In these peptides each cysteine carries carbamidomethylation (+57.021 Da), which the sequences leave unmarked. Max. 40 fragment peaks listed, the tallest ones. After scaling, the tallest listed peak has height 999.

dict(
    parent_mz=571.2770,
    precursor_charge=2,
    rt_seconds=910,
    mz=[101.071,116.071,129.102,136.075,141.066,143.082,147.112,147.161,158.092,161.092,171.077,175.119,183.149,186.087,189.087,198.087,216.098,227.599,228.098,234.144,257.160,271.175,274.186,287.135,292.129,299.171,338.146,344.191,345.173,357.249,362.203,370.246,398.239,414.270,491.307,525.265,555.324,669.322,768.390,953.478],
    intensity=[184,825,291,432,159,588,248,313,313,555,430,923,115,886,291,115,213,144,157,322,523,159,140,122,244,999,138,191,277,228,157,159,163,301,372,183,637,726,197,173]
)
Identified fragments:
m/z 147.112: y1
m/z 234.144: y2
m/z 362.203: y3
m/z 525.265: y4
m/z 669.322: y6
m/z 768.390: y7
m/z 953.478: y10
m/z 189.087: b2
m/z 129.102: y1-18
m/z 344.191: y3-18
m/z 345.173: y3-17
m/z 171.077: b2-18
m/z 228.098: b3-18
m/z 161.092: a2
m/z 186.087: internal GGA
m/z 198.087: internal TGG-18
m/z 216.098: internal TGG
m/z 287.135: internal TGGA
m/z 101.071: Imm-Q
m/z 136.075: Imm-Y
Likeliest peptide: STGGAVGSYQSK
Conf.: almost certain, 99%
Other possibilities: none
Modified residues: none; Chemical formula: C47H76N14O19; Precursor error: -1.5 ppm; Bond coverage: 7 of 11; Protein: EG:22E5.5 protein (EG:22E5.5, Q7K7B5); Location: 93-104; Organism: Drosophila melanogaster; Residues the ladder does not order: S1-T2, G3-A5, G7-S8

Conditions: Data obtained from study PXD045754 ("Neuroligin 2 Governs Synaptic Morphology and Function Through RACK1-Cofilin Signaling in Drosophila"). The analysed material came from Drosophila melanogaster. Recorded for this sample: extract: affinity pull-down. Proteins were subjected to digestion with trypsin. Spectra were recorded on Q Exactive using HCD fragmentation.